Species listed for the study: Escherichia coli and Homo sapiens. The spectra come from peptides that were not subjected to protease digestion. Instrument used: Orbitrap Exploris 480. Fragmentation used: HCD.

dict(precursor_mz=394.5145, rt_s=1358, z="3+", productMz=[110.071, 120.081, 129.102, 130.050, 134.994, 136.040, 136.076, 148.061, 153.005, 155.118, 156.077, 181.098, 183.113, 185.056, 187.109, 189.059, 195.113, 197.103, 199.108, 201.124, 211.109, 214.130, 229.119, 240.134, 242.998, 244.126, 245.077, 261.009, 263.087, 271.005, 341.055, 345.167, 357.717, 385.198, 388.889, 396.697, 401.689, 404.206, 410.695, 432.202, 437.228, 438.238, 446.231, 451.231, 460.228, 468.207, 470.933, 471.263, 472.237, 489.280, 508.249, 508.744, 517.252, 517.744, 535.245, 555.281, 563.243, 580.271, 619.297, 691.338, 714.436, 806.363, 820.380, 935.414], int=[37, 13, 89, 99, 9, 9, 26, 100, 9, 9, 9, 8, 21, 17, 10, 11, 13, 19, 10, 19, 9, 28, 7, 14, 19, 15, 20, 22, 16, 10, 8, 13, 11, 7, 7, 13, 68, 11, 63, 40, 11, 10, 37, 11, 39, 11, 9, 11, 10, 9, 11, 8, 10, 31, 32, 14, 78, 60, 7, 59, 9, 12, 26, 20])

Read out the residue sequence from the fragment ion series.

The precursor has m/z 394.5145 and charge 3+, which gives a neutral mass of 1180.522 Da.

The y-ion series, read from the C-terminus, with a start of 19.018 (water plus a proton):
y1 148.061: +129.043 = E
y2 263.087: +115.026 = D
y(n) 619.297: +356.210 = residues not identified by this step
From the last y ion to the intact peptide (MH+): 562.23 = residues not identified by this step

In the b series, reading runs from the N-terminus and begins at a proton (1.007):
b2 214.130: +213.123 = perhaps G + R, or N + V (order unknown)
b3 345.167: +131.037 = M
b4 432.202: +87.035 = S
b5 563.243: +131.041 = M
b6 691.338: +128.095 = K
b7 820.380: +129.042 = E
Subtracting water and the last b ion from MH+: 343.14 = residues not identified by this step

Given the precursor mass, the b ion at 820.380 and the y ion at 263.087 break bonds that are 99.07 apart: V

Combined: [gap 213.123]MSMKEVDE. These steps give only the mass of each gap.

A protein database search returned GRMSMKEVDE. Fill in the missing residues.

GR weighs 213.123, for the gap of 213.123.
Total: 1180.522 Da calculated, 1180.522 Da from the precursor.

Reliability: high, 99%
Ion assignments: y1 = 148.061, y1-H2O = 130.050, b5 = 563.243, b7-H2O++ = 401.689, b7++ = 410.695, b6 = 691.338, b4 = 432.202, b8++ = 460.228, a5 = 535.245, b9++ = 517.744, b2 = 214.130, b7 = 820.380, y2-H2O = 245.077, internal EV-CO = 201.124, b2-NH3 = 197.103, y2 = 263.087, b3 = 345.167, a4 = 404.206, internal KEVD = 472.237, internal EV-H2O = 211.109, internal EV = 229.119, y5 = 619.297